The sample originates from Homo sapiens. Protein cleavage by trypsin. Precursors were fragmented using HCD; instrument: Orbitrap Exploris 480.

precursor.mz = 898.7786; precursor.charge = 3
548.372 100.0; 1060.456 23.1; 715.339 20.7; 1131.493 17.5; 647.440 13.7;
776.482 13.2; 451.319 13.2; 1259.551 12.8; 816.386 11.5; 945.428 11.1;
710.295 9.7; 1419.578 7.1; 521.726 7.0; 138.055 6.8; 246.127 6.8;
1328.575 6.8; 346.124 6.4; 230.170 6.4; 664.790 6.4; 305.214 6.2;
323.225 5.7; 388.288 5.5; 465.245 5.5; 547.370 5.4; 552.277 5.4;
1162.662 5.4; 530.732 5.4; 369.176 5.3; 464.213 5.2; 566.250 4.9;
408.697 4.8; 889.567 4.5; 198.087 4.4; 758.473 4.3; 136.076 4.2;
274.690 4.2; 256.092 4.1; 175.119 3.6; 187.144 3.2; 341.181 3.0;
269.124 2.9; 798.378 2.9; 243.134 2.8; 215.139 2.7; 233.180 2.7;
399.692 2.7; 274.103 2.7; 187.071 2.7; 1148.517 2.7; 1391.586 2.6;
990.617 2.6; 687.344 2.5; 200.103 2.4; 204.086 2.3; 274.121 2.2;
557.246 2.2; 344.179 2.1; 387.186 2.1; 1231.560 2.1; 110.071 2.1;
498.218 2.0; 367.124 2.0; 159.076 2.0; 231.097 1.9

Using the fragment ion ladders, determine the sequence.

The precursor's neutral mass is 2693.314 Da, given m/z 898.7786 and charge 3+.

y ladder, starting at 19.018 for water plus a proton, read from the C-terminus:
y1 451.319: +432.301 = K(+304.21)
y2 548.372: +97.053 = P
y3 647.440: +99.068 = V
y4 776.482: +129.042 = E
y5 889.567: +113.085 = L/I
y6 990.617: +101.050 = T
y8 1162.662: +172.045 = a gap that may be D + G (this step gives no order)
From the last y ion to the whole peptide (MH+): 1531.66 = a gap of unknown composition

b-ion ladder, read starting at the N-terminus, from a single proton (1.007):
b1 465.245: +464.238 = C(+57.02) with the terminal +304.21
b2 552.277: +87.032 = S
b3 715.339: +163.062 = Y
b4 816.386: +101.047 = T
b5 945.428: +129.042 = E
b6 1060.456: +115.028 = D
b7 1131.493: +71.037 = A
b8 1259.551: +128.058 = Q
b9 1419.578: +160.027 = C(+57.02)

Joining the ladders at b 1419.578 and y 1162.662: 113.09 = L/I

These steps get as far as [TMTpro]-C[Carbamidomethyl]SYTEDAQC[Carbamidomethyl]L[172.045]TLEVPK[TMTpro], leaving the gaps open. L = Leu or Ile.

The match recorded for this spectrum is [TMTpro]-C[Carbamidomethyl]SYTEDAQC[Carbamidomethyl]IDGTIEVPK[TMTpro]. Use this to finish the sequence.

- DG: calculated 172.048, observed 172.045
Its calculated mass is 2693.317 Da, and the precursor gives 2693.314.

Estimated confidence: confident
Annotation: 548.372 [y2+], 1060.456 [b6+], 715.339 [b3+], 1131.493 [b7+], 647.440 [y3+], 776.482 [y4+], 451.319 [y1+], 1259.551 [b8+], 816.386 [b4+], 945.428 [b5+], 1419.578 [b9+], 246.127 [internal C[Carbamidomethyl]I-CO], 346.124 [internal TED], 305.214 [tag ion], 465.245 [b1+], 552.277 [b2+], 1162.662 [y8+], 889.567 [y5+], 758.473 [y4-H2O+], 136.076 [imm Y], 274.690 [y2++], 256.092 [internal DGT-H2O], 187.144 [internal TI-CO], 798.378 [b4-H2O+], 243.134 [internal IE], 215.139 [internal TI], 274.103 [internal DGT], 187.071 [internal DA], 1391.586 [a9+], 990.617 [y6+], 687.344 [a3+], 200.103 [internal AQ], 274.121 [internal C[Carbamidomethyl]I], 344.179 [internal TIE], 387.186 [internal IDGT], 1231.560 [a8+], 159.076 [internal GT], 231.097 [internal TE]